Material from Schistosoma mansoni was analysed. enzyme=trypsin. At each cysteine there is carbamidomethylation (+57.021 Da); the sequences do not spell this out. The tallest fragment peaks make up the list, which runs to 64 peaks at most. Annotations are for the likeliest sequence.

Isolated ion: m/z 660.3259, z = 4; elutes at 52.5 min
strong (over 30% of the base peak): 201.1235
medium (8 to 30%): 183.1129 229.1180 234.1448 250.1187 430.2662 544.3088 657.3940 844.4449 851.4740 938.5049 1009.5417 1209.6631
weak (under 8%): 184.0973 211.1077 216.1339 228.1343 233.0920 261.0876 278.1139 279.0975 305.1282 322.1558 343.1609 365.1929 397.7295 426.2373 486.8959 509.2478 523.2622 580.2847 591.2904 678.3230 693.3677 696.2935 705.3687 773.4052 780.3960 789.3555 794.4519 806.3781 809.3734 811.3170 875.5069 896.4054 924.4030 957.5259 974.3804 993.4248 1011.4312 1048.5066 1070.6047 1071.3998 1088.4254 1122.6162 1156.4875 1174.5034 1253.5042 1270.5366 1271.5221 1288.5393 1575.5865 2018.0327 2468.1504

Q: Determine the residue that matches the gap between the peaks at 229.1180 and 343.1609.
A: The gap comes to 114.0429. The residue that fits is asparagine (N), residue mass 114.0429.

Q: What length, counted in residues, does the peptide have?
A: It contains 24 residues.

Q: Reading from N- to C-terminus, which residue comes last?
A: Lysine, written K.

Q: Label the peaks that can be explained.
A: 201.1235 = a2; 211.1077 = b2-H2O; 216.1339 = y2-H2O; 228.1343 = int(LN); 229.1180 = b2; 234.1448 = y2; 250.1187 = int(NY-CO); 278.1139 = int(NY); 279.0975 = int(YD); 343.1609 = b3; 365.1929 = int(HIN); 397.7295 = y7(2+); 426.2373 = y8(2+); 430.2662 = y4; 544.3088 = y5; 657.3940 = y6; 794.4519 = y7; 851.4740 = y8; 938.5049 = y9; 1009.5417 = y10; 1122.6162 = y11; 1209.6631 = y12; 2018.0327 = y19

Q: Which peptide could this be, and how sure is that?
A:
1) DLNYDSLDHNEISIASGHINPVSK, confident